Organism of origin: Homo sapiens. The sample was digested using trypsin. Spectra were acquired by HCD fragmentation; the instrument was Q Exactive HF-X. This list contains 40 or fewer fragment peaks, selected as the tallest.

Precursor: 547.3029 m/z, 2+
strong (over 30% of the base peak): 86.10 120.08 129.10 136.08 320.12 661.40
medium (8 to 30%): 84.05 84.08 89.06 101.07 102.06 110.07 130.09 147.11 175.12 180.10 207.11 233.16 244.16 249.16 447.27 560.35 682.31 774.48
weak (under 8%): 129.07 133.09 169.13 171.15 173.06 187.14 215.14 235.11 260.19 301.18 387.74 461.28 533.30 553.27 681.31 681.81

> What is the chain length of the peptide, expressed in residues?
The peptide is 10 residues long.

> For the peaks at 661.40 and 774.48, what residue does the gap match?
The residue mass of leucine or isoleucine (L/I) is 113.08, which matches the gap of 113.08.

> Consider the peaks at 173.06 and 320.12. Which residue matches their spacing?
Difference 147.06, in line with phenylalanine (F) (residue mass 147.07).

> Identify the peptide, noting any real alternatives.
GDFITIGSRK 99%

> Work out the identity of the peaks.
84.08 -> imm(K-NH3), 86.10 -> imm(L/I), 120.08 -> imm(F), 129.10 -> y1-H2O, 130.09 -> y1-NH3, 147.11 -> y1, 173.06 -> b2, 187.14 -> internal IT-CO, 215.14 -> internal IT, 320.12 -> b3, 387.74 -> y7^2, 447.27 -> y4, 461.28 -> y8^2, 560.35 -> y5, 661.40 -> y6, 774.48 -> y7

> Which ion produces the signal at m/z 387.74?
You are looking at y7^2 at m/z 387.74, which corresponds to the last 7 residues (ITIGSRK), charge 2+.

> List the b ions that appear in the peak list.
b2 and b3.

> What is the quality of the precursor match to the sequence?
The error is -1.4 ppm, given a calculated m/z of 547.3037.

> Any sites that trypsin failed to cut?
1, after R9.